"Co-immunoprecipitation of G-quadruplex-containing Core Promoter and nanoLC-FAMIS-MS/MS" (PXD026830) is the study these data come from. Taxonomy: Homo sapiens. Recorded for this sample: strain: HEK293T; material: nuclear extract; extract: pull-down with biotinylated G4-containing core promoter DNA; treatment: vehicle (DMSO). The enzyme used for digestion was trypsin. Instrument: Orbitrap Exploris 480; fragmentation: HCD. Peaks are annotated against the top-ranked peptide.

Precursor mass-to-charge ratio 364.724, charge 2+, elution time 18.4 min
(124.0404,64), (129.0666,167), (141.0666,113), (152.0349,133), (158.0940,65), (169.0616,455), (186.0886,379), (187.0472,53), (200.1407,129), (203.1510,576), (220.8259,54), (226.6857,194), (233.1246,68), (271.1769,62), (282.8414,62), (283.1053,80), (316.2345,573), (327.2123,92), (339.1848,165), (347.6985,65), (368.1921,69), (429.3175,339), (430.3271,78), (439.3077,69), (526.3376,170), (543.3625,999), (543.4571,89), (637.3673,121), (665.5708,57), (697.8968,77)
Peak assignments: no ion series assigned
Peptide matches: not identified
Neutral mass: 727.433 Da